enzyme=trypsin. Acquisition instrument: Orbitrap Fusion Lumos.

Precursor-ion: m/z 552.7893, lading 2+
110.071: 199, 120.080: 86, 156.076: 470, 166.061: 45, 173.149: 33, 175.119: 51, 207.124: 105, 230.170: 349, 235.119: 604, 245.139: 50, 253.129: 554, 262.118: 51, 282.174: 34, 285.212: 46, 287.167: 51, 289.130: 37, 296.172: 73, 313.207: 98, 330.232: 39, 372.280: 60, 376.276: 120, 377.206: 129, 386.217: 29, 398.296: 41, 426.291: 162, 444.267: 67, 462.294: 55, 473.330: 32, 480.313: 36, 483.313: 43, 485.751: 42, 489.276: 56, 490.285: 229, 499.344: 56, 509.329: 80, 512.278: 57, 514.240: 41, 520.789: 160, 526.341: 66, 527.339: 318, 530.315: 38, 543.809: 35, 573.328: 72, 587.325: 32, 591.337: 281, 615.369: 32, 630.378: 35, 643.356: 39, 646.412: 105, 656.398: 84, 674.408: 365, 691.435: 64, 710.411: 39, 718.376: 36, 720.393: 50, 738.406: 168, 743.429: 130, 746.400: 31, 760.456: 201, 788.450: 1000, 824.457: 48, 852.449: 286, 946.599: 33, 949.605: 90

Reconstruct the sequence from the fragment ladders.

A neutral mass of 1103.564 Da follows from the precursor at m/z 552.7893 with charge 2+.

The y ladder begins at 19.018 (water plus a proton) and is read from the C-terminus:
y1 156.076: +137.058 = H
y2 253.129: +97.053 = P
y4 514.240: +261.111 = possibly F + N
Spacing between the final y ion and MH+: 590.33 = an unresolved gap

b series | from N-terminus | start H+ (1.007):
b1 377.206: +376.199 = M(+15.99) with the terminal +229.16
b2 490.285: +113.079 = L/I
b3 591.337: +101.052 = T
b4 738.406: +147.069 = F
b5 852.449: +114.043 = N
What is left from the last b ion to MH+ less water: 234.11 = possibly A + Y, or F + S, or H + P

The spectrum matches [TMT6plex]-M[Oxidation]LTFNPH, whose calculated mass is 1103.564 Da. Note that the steps do not separate L from I.

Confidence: very strong, 99%
Assigned peaks: 110.07: Imm-H; 120.08: Imm-F; 156.08: y1+; 230.17: tag ion; 235.12: y2-H2O+; 253.13: y2+; 377.21: b1+; 426.29: b2-CH4SO+; 462.29: a2+; 490.29: b2+; 514.24: y4+; 520.79: prec-CH4SO++; 527.34: b3-CH4SO+; 573.33: b3-H2O+; 591.34: b3+; 674.41: b4-CH4SO+; 710.41: a4+; 720.39: b4-H2O+; 738.41: b4+; 788.45: b5-CH4SO+; 824.46: a5+; 852.45: b5+